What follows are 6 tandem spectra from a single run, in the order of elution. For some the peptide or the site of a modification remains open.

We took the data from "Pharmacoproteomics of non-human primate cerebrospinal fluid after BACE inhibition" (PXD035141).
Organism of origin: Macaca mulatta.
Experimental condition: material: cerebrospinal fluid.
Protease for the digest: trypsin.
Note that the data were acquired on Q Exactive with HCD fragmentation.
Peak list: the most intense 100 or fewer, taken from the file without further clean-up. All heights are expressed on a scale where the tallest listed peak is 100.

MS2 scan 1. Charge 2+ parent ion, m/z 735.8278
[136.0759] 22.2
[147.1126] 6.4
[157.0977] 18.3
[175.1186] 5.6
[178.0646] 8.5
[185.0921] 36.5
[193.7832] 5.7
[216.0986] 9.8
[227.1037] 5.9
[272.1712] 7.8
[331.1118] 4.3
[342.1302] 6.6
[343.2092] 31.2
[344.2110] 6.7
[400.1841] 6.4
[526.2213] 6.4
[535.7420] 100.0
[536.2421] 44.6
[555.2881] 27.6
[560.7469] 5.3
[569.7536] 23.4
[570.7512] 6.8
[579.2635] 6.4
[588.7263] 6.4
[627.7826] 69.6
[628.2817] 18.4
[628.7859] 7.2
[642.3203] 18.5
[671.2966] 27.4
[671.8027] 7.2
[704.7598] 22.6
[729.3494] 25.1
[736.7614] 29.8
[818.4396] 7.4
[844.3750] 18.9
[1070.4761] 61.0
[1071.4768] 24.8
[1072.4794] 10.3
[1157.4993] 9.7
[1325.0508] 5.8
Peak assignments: 535.7420 is y10^2; 627.7826 is y12^2; 1070.4761 is y10; 536.2421 is y10^2 13C; 185.0921 is internal SP; 343.2092 is y3; 555.2881 is y5; 671.2966 is y13^2; 729.3494 is y7; 1071.4768 is y10 13C; 844.3750 is y8; 642.3203 is y6; 628.2817 is y12^2 13C; 157.0977 is internal SP-CO; 1072.4794 is y10 13C2; 216.0986 is b3; 1157.4993 is y11; 272.1712 is y2; 628.7859 is y12^2 13C2; 671.8027 is y13^2 13C; 344.2110 is y3 13C; 342.1302 is internal PED; 400.1841 is b5; 579.2635 is y11^2; 227.1037 is internal PE; 175.1186 is y1
What it could be:
1) GASPSPEDSSPDAPR via the M+1 peak | almost certain
Calculated monoisotopic mass: 1468.6430 Da | Measured neutral mass: 1469.641 Da (M+1 peak) | Order not fixed by the main ion series: G1-A2, P6-E7, P11-D12

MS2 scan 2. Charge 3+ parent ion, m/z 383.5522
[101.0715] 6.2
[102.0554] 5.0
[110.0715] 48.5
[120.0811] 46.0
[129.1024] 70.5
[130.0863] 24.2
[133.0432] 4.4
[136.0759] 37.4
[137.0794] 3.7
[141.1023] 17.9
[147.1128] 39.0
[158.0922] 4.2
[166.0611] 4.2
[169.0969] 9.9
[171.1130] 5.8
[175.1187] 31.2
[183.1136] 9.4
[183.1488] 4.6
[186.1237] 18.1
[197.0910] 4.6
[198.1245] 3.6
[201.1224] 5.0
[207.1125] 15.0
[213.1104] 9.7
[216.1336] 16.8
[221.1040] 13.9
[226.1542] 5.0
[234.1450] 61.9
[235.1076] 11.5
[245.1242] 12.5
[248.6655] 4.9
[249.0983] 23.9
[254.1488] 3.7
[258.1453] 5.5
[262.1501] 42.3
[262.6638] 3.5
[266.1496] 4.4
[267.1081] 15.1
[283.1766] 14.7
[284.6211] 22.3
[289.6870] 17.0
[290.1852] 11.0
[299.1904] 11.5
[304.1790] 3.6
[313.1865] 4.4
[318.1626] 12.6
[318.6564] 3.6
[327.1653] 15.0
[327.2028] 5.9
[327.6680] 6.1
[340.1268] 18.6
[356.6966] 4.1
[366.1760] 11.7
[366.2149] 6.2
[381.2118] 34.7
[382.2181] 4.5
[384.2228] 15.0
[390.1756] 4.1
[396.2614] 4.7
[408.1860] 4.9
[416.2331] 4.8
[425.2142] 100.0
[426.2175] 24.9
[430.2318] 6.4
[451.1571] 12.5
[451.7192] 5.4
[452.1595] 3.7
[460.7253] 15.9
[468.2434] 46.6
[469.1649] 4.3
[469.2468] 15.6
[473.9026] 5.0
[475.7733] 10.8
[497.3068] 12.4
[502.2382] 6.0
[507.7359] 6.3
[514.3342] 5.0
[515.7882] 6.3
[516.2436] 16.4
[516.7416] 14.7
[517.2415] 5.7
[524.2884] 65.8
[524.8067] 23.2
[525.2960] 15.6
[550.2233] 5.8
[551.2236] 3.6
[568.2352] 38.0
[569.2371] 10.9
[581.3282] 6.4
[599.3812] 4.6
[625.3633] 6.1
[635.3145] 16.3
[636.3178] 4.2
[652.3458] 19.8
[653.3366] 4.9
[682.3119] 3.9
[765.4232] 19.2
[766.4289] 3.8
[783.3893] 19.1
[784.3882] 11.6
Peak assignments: 425.2142 is y3; 262.1501 is y2; 136.0759 is Y immonium; 175.1187 is y1; 426.2175 is y3 13C; 652.3458 is y5; 765.4232 is y6; 635.3145 is y5-NH3; 318.1626 is y5-NH3^2; 245.1242 is y2-NH3; 497.3068 is b4; 475.7733 is y7^2; 213.1104 is y3^2; 515.7882 is y8-NH3^2; 366.2149 is b3-H2O; 101.0715 is Q immonium; 625.3633 is b5; 171.1130 is a2; 408.1860 is y3-NH3; 396.2614 is internal PK[+57.0215]I; 313.1865 is b5^2; 636.3178 is y5-NH3 13C; 158.0922 is y1-NH3; 766.4289 is y6 13C; 137.0794 is Y immonium 13C; 304.1790 is b5-H2O^2
What it could be:
1) TPK[+57.0215]IQVYSR | more likely than not
Measured neutral mass: 1147.635 Da

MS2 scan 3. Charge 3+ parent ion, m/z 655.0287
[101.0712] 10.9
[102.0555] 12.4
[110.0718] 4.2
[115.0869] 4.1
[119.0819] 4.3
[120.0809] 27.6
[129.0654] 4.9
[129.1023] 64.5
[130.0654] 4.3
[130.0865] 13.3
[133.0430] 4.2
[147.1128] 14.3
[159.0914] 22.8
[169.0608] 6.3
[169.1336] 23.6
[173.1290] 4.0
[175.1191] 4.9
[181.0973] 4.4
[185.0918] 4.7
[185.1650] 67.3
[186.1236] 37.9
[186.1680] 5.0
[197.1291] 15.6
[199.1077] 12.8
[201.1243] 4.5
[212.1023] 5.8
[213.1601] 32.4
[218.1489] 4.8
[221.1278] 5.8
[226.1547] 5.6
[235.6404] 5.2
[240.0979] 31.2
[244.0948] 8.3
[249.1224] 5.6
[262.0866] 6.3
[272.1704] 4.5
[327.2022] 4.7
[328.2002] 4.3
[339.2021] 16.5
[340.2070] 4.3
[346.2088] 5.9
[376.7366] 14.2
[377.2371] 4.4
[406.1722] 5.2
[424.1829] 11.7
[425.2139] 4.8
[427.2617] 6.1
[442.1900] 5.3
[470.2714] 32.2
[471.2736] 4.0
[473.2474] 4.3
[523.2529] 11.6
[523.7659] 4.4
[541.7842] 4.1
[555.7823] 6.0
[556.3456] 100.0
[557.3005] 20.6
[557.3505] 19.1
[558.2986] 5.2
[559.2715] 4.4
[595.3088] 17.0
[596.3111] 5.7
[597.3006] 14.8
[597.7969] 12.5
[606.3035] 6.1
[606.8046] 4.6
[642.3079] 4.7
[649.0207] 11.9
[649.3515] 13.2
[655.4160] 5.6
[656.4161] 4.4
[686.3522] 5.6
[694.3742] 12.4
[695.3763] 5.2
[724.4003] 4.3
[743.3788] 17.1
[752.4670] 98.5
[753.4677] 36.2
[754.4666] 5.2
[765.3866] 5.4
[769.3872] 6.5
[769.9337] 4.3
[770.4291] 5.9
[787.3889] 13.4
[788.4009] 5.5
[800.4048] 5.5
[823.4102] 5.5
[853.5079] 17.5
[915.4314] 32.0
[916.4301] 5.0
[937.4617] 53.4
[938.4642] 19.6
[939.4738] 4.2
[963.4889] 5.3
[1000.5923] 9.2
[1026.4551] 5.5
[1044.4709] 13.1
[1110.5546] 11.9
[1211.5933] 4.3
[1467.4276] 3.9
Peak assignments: 556.3456 is y5; 752.4670 is y7; 129.1023 is y1-H2O; 753.4677 is y7 13C; 240.0979 is b3; 120.0809 is F immonium; 557.3505 is y5 13C; 853.5079 is y8; 339.2021 is internal PIQ; 597.3006 is b12-H2O^2; 147.1128 is y1; 376.7366 is y7^2; 130.0865 is y1-NH3; 649.3515 is precursor-H2O^3 13C; 597.7969 is b12-H2O^2 13C; 649.0207 is precursor-H2O^3; 1110.5546 is b11; 101.0712 is Q immonium; 1000.5923 is y9; 169.0608 is b2; 606.3035 is b12^2; 427.2617 is y8^2; 555.7823 is b11^2; 346.2088 is y3; 770.4291 is y14^2 13C; 212.1023 is a3; 686.3522 is internal PKDPTF; 765.3866 is b8; 963.4889 is b10; 754.4666 is y7 13C2; 218.1489 is y2; 425.2139 is b5; 606.8046 is b12^2 13C; 201.1243 is y2-NH3; 377.2371 is y7^2 13C; 328.2002 is y3-H2O; 1211.5933 is b12; 769.9337 is y14^2; 340.2070 is internal PIQ 13C; 473.2474 is b10-H2O^2
What it could be:
1) AN[-17.0265]AGKPKDPTFTPVPIQAK | more likely than not
Measured neutral mass: 1962.064 Da

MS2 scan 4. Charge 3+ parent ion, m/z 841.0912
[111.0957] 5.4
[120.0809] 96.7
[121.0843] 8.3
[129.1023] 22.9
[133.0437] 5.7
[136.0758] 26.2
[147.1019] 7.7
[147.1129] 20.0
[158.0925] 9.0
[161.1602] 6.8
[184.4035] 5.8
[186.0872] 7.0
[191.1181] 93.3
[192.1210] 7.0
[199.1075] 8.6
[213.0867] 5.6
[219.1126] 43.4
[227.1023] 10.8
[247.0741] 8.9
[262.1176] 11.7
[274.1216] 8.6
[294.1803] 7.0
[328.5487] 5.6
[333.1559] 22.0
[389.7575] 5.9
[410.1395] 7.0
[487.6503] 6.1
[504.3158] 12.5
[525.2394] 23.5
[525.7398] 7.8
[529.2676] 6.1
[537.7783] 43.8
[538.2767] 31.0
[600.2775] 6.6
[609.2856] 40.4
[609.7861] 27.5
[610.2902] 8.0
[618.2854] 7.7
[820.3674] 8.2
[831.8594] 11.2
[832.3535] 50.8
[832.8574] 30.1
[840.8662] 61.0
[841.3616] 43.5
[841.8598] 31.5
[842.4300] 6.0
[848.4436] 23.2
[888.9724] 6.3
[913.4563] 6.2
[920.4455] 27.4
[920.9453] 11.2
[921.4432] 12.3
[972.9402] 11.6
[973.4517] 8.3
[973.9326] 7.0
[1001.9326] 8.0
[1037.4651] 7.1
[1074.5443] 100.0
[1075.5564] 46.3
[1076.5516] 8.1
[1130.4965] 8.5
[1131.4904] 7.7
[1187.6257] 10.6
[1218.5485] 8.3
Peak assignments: 1074.5443 is y10; 120.0809 is F immonium; 1075.5564 is y10 13C; 537.7783 is y10^2; 609.2856 is b10-H2O^2; 538.2767 is y10^2 13C; 609.7861 is b10-H2O^2 13C; 136.0758 is Y immonium; 525.2394 is b8^2; 848.4436 is y8; 129.1023 is y1-H2O; 147.1129 is y1; 504.3158 is y4; 227.1023 is internal PE; 1187.6257 is y11; 247.0741 is b2; 199.1075 is internal TP; 121.0843 is F immonium 13C; 1218.5485 is b10-NH3; 820.3674 is b6; 1076.5516 is y10 13C2; 610.2902 is b10-H2O^2 13C2; 525.7398 is b8^2 13C; 618.2854 is b10^2; 294.1803 is y2; 410.1395 is b3; 529.2676 is y10-NH3^2
What it could be:
1) MDYPK[+57.0215]QTQVSVLPEGGETPLFK | more likely than not
Measured neutral mass: 2520.252 Da

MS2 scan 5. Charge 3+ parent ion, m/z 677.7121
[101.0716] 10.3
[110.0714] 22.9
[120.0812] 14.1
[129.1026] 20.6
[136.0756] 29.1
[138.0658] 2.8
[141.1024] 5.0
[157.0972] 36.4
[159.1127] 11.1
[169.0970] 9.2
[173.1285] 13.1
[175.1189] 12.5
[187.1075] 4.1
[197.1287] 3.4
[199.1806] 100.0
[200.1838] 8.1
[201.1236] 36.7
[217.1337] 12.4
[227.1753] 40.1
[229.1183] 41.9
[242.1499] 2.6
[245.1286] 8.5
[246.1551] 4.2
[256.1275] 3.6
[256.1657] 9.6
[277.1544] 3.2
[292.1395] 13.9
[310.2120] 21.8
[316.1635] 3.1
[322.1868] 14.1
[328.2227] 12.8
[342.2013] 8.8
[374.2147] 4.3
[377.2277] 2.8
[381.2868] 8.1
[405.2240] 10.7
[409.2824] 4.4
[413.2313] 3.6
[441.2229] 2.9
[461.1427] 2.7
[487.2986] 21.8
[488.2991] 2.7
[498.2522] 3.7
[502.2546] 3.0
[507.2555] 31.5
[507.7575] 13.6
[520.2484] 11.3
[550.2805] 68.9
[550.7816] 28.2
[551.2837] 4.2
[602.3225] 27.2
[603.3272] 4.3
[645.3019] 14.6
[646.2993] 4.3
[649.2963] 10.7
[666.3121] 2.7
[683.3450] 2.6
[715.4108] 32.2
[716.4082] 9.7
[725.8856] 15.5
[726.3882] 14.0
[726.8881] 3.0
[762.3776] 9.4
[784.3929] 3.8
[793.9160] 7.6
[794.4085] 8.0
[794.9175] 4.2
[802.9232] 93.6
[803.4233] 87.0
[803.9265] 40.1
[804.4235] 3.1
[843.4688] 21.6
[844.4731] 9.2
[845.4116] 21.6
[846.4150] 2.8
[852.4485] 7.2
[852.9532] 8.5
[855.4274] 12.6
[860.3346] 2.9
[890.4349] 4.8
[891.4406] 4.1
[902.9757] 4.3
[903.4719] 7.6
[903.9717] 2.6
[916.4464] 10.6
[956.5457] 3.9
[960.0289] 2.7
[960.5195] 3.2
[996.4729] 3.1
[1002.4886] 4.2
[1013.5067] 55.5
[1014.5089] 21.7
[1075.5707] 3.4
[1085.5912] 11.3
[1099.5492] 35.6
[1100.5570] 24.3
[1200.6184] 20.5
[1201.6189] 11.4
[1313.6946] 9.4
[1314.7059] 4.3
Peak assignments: 199.1806 is a2; 802.9232 is y14^2; 803.4233 is y14^2 13C; 229.1183 is internal LD; 227.1753 is b2; 803.9265 is y14^2 13C2; 201.1236 is internal TV; 715.4108 is y6; 602.3225 is y5; 110.0714 is H immonium; 310.2120 is b3-H2O; 487.2986 is y4; 843.4688 is y7; 1200.6184 is y10; 725.8856 is y12^2; 726.3882 is y12^2 13C; 292.1395 is internal PGH; 173.1285 is internal TV-CO; 328.2227 is b3; 175.1189 is y1; 1201.6189 is y10 13C; 1085.5912 is y9; 520.2484 is internal PGHLD; 405.2240 is internal PGHL; 649.2963 is internal PGHLDE; 101.0716 is Q immonium; 716.4082 is y6 13C; 1313.6946 is y11; 844.4731 is y7 13C; 342.2013 is internal LDI; 852.9532 is y15^2 13C; 200.1838 is a2 13C; 794.4085 is y14-NH3^2; 793.9160 is y14-H2O^2; 903.4719 is y16^2 13C; 852.4485 is y15^2; 409.2824 is b4-H2O; 603.3272 is y5 13C; 374.2147 is y3; 1314.7059 is y11 13C; 902.9757 is y16^2; 246.1551 is y2; 794.9175 is y14-NH3^2 13C; 956.5457 is y8; 413.2313 is y7-H2O^2; 1075.5707 is b10; 197.1287 is internal VP; 804.4235 is y14^2 13C3; 726.8881 is y12^2 13C2; 488.2991 is y4 13C; 903.9717 is y16^2 13C2; 242.1499 is internal IQ
What it could be:
1) ILTVPGHLDEIQLDIQAR | almost certain
Calculated monoisotopic mass: 2030.1160 Da | Mass error: -0.8 ppm | Measured neutral mass: 2030.114 Da | Peptide ends: one end was not made by the enzyme | Order not fixed by the main ion series: P5-G6

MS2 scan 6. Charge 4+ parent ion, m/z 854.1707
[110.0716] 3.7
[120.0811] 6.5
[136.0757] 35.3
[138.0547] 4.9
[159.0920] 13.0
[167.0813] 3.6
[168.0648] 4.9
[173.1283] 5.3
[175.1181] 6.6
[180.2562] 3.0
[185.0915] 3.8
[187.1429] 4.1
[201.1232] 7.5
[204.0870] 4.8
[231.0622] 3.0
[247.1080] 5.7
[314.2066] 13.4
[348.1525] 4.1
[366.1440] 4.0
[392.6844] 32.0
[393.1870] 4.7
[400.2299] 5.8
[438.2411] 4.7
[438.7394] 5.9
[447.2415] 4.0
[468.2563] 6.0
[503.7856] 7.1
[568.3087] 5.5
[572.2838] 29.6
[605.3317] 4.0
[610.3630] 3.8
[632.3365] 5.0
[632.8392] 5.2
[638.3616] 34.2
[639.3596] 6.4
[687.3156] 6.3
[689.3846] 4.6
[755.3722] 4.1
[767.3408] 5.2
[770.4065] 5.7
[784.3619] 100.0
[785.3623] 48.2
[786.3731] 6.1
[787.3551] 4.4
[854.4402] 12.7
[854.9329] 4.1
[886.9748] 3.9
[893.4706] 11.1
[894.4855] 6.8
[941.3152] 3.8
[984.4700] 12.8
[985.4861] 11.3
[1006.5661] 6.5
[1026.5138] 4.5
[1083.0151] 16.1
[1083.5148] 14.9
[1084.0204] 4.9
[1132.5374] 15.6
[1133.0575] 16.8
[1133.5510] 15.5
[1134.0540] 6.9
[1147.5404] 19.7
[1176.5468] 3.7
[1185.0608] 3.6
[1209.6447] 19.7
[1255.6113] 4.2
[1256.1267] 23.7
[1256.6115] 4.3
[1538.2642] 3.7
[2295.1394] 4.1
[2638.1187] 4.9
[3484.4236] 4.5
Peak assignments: 784.3619 is y6; 785.3623 is y6 13C; 136.0757 is Y immonium; 638.3616 is b6; 392.6844 is y6^2; 572.2838 is y4; 1147.5404 is y9; 1083.0151 is b19^2; 1083.5148 is b19^2 13C; 984.4700 is y8; 893.4706 is b9; 201.1232 is internal TV; 503.7856 is b10^2; 175.1181 is y1; 120.0811 is b2-NH3^2; 1006.5661 is b10; 639.3596 is b6 13C; 687.3156 is y5; 468.2563 is b4; 438.7394 is b9-H2O^2 13C; 770.4065 is b14^2; 568.3087 is b11^2; 173.1283 is internal TV-CO; 632.8392 is b12^2 13C; 767.3408 is y6-NH3; 632.3365 is b12^2; 1084.0204 is b19^2 13C2; 393.1870 is y6^2 13C; 438.2411 is b9-H2O^2; 1255.6113 is b22-H2O^2; 755.3722 is b20^3; 447.2415 is b9^2; 610.3630 is a6; 185.0915 is internal PS; 110.0716 is H immonium; 167.0813 is internal PS-H2O
What it could be:
1) RVPDGLPSALEQLYMEHNNVYTVPDSYFR via the M+3 peak | highly likely
Calculated monoisotopic mass: 3409.6401 Da | Species: Macaca mulatta | Measured neutral mass: 3412.654 Da (M+3 peak) | Order not fixed by the main ion series: R1-D4, G5-L6, P7-A9, L13-Y14, M15-N19, T22-V23, S26-F28